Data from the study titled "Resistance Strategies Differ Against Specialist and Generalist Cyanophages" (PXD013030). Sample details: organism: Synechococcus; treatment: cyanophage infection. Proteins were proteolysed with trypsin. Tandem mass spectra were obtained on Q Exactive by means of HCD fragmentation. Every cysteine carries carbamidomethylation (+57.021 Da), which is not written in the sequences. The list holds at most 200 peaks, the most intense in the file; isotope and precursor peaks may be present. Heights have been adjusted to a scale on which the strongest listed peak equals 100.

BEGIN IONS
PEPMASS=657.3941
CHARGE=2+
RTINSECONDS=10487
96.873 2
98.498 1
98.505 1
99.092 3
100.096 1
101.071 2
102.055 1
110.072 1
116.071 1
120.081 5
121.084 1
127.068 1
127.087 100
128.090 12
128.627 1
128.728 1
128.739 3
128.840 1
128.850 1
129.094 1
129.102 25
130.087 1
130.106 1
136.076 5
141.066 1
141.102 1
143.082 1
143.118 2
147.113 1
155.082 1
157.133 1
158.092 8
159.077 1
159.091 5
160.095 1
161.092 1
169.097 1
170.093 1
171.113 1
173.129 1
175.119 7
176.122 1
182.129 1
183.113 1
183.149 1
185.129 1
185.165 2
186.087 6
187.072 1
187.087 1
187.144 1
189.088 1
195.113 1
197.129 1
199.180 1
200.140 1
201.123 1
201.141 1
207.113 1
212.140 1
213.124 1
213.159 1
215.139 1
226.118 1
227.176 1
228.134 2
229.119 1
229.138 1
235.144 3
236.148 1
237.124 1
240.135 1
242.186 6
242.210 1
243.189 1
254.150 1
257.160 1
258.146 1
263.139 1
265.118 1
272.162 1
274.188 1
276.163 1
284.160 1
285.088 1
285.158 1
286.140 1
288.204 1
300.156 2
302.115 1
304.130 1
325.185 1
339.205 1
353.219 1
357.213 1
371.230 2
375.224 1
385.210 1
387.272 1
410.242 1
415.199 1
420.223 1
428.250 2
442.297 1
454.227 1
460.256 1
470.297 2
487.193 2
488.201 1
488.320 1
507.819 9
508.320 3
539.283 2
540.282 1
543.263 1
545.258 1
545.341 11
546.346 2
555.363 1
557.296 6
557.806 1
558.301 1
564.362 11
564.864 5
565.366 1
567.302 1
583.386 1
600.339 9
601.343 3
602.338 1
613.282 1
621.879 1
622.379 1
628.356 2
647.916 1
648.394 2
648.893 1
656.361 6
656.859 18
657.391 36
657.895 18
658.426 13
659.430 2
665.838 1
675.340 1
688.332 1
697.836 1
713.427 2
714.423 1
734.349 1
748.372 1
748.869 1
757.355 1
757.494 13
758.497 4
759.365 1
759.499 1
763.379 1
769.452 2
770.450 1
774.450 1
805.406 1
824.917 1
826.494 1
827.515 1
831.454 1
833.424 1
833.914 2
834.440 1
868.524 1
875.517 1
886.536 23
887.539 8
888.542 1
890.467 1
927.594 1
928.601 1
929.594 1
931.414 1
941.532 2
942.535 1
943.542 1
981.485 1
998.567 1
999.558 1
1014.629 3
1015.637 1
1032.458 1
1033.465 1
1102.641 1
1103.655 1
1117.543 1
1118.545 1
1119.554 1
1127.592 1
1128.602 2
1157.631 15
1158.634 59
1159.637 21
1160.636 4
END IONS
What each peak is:
m/z 175.119: y1
m/z 274.188: y2
m/z 387.272: y3
m/z 488.320: y4
m/z 545.341: y5
m/z 757.494: y7
m/z 886.536: y8
m/z 1014.629: y9
m/z 507.819: y9^2+
m/z 564.362: y10^2+
m/z 621.879: y11^2+
m/z 187.072: b2
m/z 300.156: b3
m/z 428.250: b4
m/z 557.296: b5
m/z 769.452: b7
m/z 158.092: y1-NH3
m/z 257.160: y2-NH3
m/z 868.524: y8-H2O
m/z 410.242: b4-H2O
m/z 539.283: b5-H2O
m/z 159.077: a2
m/z 272.162: a3
m/z 648.394: p-H2O^2+
m/z 657.391: p^2+
m/z 353.219: int. LKE-H2O
m/z 357.213: int. DLK
m/z 371.230: int. LKE
m/z 470.297: int. LKEV
m/z 102.055: imm E
m/z 176.122: y1 M+1
m/z 508.320: y9^2+ M+1
m/z 540.282: b5-H2O M+1
m/z 546.346: y5 M+1
m/z 558.301: b5 M+1
m/z 564.864: y10^2+ M+1
m/z 565.366: y10^2+ M+2
m/z 622.379: y11^2+ M+1
m/z 648.893: p-H2O^2+ M+1
m/z 657.895: p^2+ M+1
m/z 758.497: y7 M+1
m/z 759.499: y7 M+2
m/z 770.450: b7 M+1
m/z 887.539: y8 M+1
m/z 888.542: y8 M+2
m/z 1015.637: y9 M+1
Top candidate: ADLKEVIGTIVR
Confidence: 0.99
Competing matches: none in contention
Molecular formula: C58H104N16O18; Error: +1.7 ppm; Matched intensity: 32%; Cleavages seen: 10 of 11; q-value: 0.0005; Residues whose order the peaks leave open: V6-I7